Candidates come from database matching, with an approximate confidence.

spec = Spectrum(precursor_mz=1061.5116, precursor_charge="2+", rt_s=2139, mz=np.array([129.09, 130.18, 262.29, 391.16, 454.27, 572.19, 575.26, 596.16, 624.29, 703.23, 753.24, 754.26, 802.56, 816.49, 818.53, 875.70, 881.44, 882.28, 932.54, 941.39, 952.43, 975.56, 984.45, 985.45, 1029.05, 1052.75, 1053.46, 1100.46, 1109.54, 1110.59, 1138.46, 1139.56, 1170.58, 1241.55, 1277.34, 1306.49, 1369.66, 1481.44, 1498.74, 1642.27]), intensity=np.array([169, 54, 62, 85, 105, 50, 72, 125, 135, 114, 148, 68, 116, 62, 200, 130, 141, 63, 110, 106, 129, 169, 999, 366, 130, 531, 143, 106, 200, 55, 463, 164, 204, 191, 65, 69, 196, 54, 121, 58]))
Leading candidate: ATAENHEQAADPAIQALESR
Assignment confidence: 99%
Modified residues: none
Molecular formula: C87H140N28O34
Calculated mass: 2121.0087 Da
Protein match: Aminoacyl tRNA synthase complex-interacting multifunctional protein 2 (aimp2.S, Q6INU4)
Residues: 31-50
Organism: Xenopus laevis
Precursor neutral mass: 2121.009 Da
Identified fragments: 262.29 y2, 391.16 y3, 575.26 y5, 596.16 a6, 624.29 b6, 703.23 y6, 753.24 b7, 754.26 b7 isotope, 816.49 y7, 818.53 y15 2+, 875.70 y16 2+, 881.44 b8, 882.28 b8 isotope, 952.43 b9, 975.56 y18 2+, 984.45 y9, 985.45 y9 isotope, 1052.75 prec-H2O 2+, 1053.46 prec-NH3 2+, 1138.46 b11, 1139.56 b11 isotope, 1170.58 y11, 1241.55 y12, 1306.49 b13, 1369.66 y13, 1498.74 y14

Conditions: Origin (species): Xenopus laevis. Sample conditions: material: egg extract; extract: biotinylated H3.3 N-terminal tail peptide pull-down, streptavidin beads. Digestion of the proteins employed trypsin. Recorded with HCD fragmentation (instrument: Orbitrap Fusion). Fragment m/z values are accurate only to about 0.5.